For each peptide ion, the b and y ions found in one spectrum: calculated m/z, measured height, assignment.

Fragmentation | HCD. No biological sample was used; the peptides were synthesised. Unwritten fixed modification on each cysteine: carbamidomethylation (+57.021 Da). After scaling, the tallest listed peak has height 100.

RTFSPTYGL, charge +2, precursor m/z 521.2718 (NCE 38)
132.102 69 y_1
189.123 78 y_2
258.156 3 b_2
345.682 2 b_6++
352.187 9 y_3
405.224 11 b_3
492.257 64 b_4
550.287 2 y_5
589.309 3 b_5
690.357 100 b_6
853.420 23 b_7
910.442 35 b_8

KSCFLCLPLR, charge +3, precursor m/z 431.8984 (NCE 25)
175.119 9 y_1
193.132 12 y_3++
249.674 2 y_4++
288.203 4 y_2
318.662 5 b_5++
329.689 2 y_5++
376.165 4 b_3
385.256 100 y_3
398.678 4 b_6++
498.340 26 y_4
523.233 23 b_4
636.317 28 b_5
658.370 28 y_5
796.348 24 b_6
909.432 2 b_7

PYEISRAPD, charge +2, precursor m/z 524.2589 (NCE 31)
231.098 11 y_2
261.123 38 b_2
302.135 3 y_3
373.695 1 b_6++
390.166 30 b_3
409.214 4 b_7++
458.236 4 y_4
503.250 5 b_4
545.268 29 y_5
658.352 42 y_6
746.383 4 b_6
787.394 100 y_7
817.420 8 b_7
950.458 64 y_8

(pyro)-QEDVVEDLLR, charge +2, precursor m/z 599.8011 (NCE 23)
175.119 12 y_1
241.082 3 b_2
288.203 11 y_2
356.109 18 b_3
372.716 3 y_6++
401.287 8 y_3
422.250 2 y_7++
455.177 58 b_4
479.764 1 y_8++
516.314 20 y_4
554.246 25 b_5
645.357 79 y_5
683.288 3 b_6
744.425 100 y_6
798.315 4 b_7
843.493 3 y_7
911.399 2 b_8
958.520 1 y_8